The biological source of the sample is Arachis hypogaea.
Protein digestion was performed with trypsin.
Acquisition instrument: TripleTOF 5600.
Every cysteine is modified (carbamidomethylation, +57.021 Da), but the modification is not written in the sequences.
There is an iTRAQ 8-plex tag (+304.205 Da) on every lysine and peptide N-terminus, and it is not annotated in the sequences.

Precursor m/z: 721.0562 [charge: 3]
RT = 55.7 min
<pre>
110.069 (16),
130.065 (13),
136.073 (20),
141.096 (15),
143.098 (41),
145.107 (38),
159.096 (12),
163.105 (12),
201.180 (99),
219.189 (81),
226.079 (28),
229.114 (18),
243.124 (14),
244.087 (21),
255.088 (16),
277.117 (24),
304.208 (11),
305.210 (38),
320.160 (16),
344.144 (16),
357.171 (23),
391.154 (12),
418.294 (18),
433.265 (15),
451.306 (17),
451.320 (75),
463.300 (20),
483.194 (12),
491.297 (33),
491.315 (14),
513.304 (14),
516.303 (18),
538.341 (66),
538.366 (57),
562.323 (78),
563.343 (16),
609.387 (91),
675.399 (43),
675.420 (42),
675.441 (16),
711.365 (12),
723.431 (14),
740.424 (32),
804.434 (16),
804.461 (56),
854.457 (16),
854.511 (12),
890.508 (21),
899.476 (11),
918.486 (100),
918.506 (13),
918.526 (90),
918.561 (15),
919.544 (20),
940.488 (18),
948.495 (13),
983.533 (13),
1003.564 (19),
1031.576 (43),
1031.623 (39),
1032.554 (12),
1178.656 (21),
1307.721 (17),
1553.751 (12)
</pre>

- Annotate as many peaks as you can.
  * 451.320 = y1
* 463.300 = a1
* 491.297 = b1
* 538.341 = y2
* 562.323 = b2
* 609.387 = y3
* 675.420 = b3
* 740.424 = y4
* 804.461 = b4
* 854.457 = y5
* 890.508 = a5
* 918.506 = b5
* 983.533 = y6
* 1031.576 = b6
* 1178.656 = b7

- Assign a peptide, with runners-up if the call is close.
  WALENLFENMASK (very strong, 99%)

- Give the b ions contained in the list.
  b1, b2, b3, b4, b5, b6 and b7.

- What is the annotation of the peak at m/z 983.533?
  m/z 983.533 is identified as y6, representing the last 6 residues (ENMASK), charge 1+.

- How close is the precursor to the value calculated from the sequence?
  From the calculated m/z, 721.0572, an error of -1.4 ppm follows.

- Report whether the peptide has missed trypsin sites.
  Missed cleavages: none.